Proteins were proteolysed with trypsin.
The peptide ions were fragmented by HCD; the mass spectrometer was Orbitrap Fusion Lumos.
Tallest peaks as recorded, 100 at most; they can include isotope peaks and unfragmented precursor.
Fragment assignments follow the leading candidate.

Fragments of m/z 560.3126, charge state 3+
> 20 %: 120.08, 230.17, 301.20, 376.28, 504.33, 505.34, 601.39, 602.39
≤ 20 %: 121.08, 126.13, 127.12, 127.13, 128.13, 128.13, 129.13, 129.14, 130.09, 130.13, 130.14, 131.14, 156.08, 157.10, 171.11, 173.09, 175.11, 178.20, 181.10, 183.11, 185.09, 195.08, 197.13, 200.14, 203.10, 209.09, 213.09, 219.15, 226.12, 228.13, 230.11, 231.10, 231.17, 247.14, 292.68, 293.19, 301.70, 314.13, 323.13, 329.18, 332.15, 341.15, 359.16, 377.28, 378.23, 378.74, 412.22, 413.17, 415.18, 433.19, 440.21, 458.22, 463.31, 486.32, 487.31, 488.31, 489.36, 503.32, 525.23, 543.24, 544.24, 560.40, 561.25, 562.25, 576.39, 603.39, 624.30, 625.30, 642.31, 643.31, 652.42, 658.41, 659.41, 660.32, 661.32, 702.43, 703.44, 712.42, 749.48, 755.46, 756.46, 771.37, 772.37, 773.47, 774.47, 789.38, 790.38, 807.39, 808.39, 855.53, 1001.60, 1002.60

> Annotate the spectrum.
376.28	y1 +K[TMT6plex]
504.33	y2 +Q
601.39	y3 +P
301.20	y3^2+
702.43	y4 +T
773.47	y5 +A
203.10	b2 +TT
332.15	b3 +E
433.19	b4 +T
660.32	b6 +QV
807.39	b7 +F
486.32	y2-18
487.31	y2-17
292.68	y3-17^2+
755.46	y5-18
378.23	y5-18^2+
1001.60	y7-18
185.09	b2-18
314.13	b3-18
415.18	b4-18
543.24	b5-18
642.31	b6-18
789.38	b7-18
175.11	a2
171.11	int VA
173.09	int AT
200.14	int QV-28
213.09	int TE-18
219.15	int VF-28
226.12	int PQ
228.13	int QV
230.11	int TQ
231.10	int TE
247.14	int VF
329.18	int TQV
341.15	int ETQ-18
359.16	int ETQ
458.22	int ETQV
120.08	immonium F
230.17	cleaved tag
126.13	reporter ion
127.12	reporter ion
127.13	reporter ion
128.13	reporter ion
128.13	reporter ion
129.13	reporter ion
129.14	reporter ion
130.13	reporter ion
130.14	reporter ion
131.14	reporter ion
121.08	immonium F 13C
231.17	cleaved tag 13C
293.19	y3-17^2+ 13C
301.70	y3^2+ 13C
377.28	y1 13C
488.31	y2-17 13C
505.34	y2 13C
544.24	b5-18 13C
602.39	y3 13C
603.39	y3 13C2
661.32	b6 13C
703.44	y4 13C
756.46	y5-18 13C
774.47	y5 13C

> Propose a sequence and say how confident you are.
TTETQVFVATPQK[TMT6plex]
Confidence: 99%